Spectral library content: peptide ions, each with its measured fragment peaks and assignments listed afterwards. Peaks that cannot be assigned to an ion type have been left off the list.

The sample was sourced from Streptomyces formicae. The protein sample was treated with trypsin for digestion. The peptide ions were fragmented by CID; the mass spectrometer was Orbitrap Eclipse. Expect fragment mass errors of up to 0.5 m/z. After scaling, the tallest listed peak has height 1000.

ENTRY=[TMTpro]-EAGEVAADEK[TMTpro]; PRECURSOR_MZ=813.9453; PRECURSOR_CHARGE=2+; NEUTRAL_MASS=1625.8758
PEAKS
434.30; 337 [b1]
451.29; 184 [y1]
505.35; 140 [b2]
562.38; 137 [b3]
580.39; 791 [y2]
691.37; 383 [b4]
695.36; 201 [y3]
766.41; 436 [y4]
790.51; 513 [b5]
804.97; 419 [parent-H2O^2]
837.48; 350 [y5]
861.52; 342 [b6]
932.55; 235 [b7]
936.57; 313 [y6]
1047.58; 1000 [b8]
1122.65; 287 [y8]
1176.60; 334 [b9]
1193.65; 484 [y9]
1194.56; 115 [y9 13C]
//
Probability: 0.99

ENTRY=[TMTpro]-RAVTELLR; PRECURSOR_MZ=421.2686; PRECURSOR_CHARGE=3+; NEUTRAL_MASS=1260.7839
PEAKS
175.06; 348 [y1]
231.15; 166 [b1^2]
401.30; 326 [y3]
415.55; 335 [parent-H2O^3]
431.22; 318 [b5^2]
487.82; 659 [b6^2]
530.36; 207 [y4]
544.36; 1000 [b7^2]
631.44; 252 [y5 or b3]
//
Probability: 0.99

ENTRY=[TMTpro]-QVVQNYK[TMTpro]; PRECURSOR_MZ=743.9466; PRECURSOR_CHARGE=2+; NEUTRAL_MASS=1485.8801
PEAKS
433.24; 495 [b1]
451.31; 327 [y1]
504.33; 88 [a2]
532.34; 476 [b2]
614.37; 265 [y2 or b3-NH3]
631.39; 604 [b3]
728.42; 374 [y3]
735.41; 1000 [parent-H2O^2]
759.47; 232 [b4]
838.48; 66 [y4-H2O]
856.49; 472 [y4]
873.49; 169 [b5]
955.57; 570 [y5]
956.60; 78 [y5 13C]
1036.59; 376 [b6]
1054.60; 523 [y6]
1055.52; 67 [y6 13C]
//
Probability: 0.99

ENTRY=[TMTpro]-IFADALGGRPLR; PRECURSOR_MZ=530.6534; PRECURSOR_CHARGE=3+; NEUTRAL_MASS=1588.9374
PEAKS
175.08; 49 [y1]
385.19; 62 [y3]
418.29; 174 [b1]
420.23; 1000 [y8^2]
513.30; 96 [y10^2]
524.96; 62 [parent-H2O^3]
586.77; 43 [y11^2]
603.43; 44 [b9^2]
638.38; 166 [y6-NH3]
639.38; 77 [y6-NH3 13C]
708.36; 113 [b11^2]
751.47; 510 [b4]
752.40; 303 [b4 13C]
822.55; 107 [b5]
823.46; 57 [b5 13C]
//
Probability: 0.99